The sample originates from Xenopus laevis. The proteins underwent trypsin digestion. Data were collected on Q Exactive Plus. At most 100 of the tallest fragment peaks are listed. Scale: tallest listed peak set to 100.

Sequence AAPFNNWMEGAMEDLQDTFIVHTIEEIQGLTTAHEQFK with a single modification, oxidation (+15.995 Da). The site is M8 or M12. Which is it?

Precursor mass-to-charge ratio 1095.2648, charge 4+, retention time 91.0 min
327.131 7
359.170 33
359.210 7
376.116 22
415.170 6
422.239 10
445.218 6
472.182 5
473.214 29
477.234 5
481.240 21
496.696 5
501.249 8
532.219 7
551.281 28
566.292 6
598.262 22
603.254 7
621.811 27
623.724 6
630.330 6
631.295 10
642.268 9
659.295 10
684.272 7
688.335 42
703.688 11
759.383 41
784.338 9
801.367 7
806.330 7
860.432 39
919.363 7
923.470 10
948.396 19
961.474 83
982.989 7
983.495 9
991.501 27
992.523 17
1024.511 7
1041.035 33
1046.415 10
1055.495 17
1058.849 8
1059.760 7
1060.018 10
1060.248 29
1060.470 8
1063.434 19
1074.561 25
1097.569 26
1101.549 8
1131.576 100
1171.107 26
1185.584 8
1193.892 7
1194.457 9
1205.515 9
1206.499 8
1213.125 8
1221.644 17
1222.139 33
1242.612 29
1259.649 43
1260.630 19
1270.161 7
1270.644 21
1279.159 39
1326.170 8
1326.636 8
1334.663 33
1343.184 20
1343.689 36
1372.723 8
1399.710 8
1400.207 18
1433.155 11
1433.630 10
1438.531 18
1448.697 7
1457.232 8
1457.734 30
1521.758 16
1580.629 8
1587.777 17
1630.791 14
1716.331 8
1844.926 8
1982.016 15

With the modification at M8, the peptide reads AAPFNNWM[+15.9949]EGAMEDLQDTFIVHTIEEIQGLTTAHEQFK. Putting the modification on M8 matches b8 at 948.396 and b11 at 1205.515; putting it on M12 does not.

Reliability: 98%
Interpreted peaks: internal-PFN (359.170); internal-MED (376.116); internal-NNW (415.170); y3 (422.239); internal-PFNN (473.214); internal-DTFI (477.234); y8^2 (481.240); b5 (501.249); y4 (551.281); y10^2 (566.292); b6-NH3 (598.262); y11-NH3^2 (621.811); y11^2 (630.330); internal-PFNNW (659.295); y5 (688.335); y6 (759.383); b7-NH3 (784.338); b7 (801.367); internal-PFNNWM[+15.9949] (806.330); y7 (860.432); b8 (948.396); y8 (961.474); y17-NH3^2 (982.989); y17-NH3^2 13C (983.495); y17^2 (991.501); y18^2 (1041.035); y9 (1074.561); y19^2 (1097.569); y10 (1131.576); y20^2 (1171.107); b11 (1205.515); y21-NH3^2 (1213.125); y21^2 (1221.644); y21^2 13C (1222.139); y11-NH3 (1242.612); y11 (1259.649); y22-H2O^2 (1270.161); y22-NH3^2 (1270.644); y22^2 (1279.159); y23-NH3^2 (1334.663); y23^2 (1343.184); y23^2 13C (1343.689); y12 (1372.723); y24^2 (1399.710); y24^2 13C (1400.207); y25-NH3^2 (1448.697); y25^2 (1457.232); y26^2 (1521.758); b14 (1580.629); y14 (1630.791); y16 (1844.926); y17 (1982.016)